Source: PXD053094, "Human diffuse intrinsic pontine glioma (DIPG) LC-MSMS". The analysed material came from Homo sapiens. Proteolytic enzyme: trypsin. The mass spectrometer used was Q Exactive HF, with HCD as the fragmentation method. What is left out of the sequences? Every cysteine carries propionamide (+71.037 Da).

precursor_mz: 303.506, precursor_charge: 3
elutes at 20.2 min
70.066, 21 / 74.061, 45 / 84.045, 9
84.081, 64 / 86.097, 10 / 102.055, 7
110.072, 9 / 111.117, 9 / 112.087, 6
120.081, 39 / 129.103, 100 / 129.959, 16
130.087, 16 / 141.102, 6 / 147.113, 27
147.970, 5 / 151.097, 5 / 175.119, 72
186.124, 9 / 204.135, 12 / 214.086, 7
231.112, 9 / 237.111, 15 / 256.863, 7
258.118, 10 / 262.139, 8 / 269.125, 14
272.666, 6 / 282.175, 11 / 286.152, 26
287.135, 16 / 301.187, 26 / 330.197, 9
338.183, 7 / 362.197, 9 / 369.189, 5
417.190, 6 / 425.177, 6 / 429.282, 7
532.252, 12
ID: GKFM[Oxidation]KPGK
Reliability: 99%
Next best: -
Modifications: oxidation on M4
Molecular formula: C41H69N11O10S
Calculated monoisotopic mass: 907.4950 Da
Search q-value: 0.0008
Protein match: Large ribosomal subunit protein eL27 (RPL27, P61353)
Organism: Homo sapiens
Fragment annotation: {"y1-H2O": 129.10, "imm. K-NH3": 84.08, "y1++": 74.06, "imm. F": 120.08, "y1": 147.11, "y3": 301.19, "imm. P": 70.07, "y1-NH3": 130.09, "y2": 204.14, "prec-CH4SO+++": 282.18, "y6++": 362.20, "y6-CH4SO++": 330.20, "b2": 186.12, "y4": 429.28, "y3++": 151.10}